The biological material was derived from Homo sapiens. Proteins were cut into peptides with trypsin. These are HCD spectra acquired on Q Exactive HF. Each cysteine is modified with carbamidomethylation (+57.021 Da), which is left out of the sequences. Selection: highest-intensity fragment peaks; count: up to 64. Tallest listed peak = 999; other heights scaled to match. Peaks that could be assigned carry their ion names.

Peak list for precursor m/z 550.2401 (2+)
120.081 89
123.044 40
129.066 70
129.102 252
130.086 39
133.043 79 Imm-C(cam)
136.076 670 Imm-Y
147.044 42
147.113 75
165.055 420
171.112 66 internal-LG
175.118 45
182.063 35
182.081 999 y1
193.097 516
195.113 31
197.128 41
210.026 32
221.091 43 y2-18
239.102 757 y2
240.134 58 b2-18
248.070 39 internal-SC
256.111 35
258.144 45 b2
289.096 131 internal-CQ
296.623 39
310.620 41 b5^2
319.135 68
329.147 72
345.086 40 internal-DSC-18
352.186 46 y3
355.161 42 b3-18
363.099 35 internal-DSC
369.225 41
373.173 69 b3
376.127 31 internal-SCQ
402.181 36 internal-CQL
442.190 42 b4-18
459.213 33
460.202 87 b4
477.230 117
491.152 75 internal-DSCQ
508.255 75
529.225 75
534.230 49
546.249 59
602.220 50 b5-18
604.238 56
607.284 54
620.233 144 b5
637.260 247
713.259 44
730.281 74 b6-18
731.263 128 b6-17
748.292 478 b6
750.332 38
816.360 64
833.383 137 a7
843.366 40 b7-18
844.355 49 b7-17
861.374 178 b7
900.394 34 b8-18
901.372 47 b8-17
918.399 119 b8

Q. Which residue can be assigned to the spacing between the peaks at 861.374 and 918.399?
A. With a residue mass of 57.021, glycine (G) matches the gap of 57.025.

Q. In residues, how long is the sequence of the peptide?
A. Residue count: 9.

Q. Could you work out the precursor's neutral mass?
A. The value is 1098.466 Da, the product of (m/z − 1.00728) and 2.

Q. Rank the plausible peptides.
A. KEDSCQLGY
Chance of being right: 0.99
Also possible: none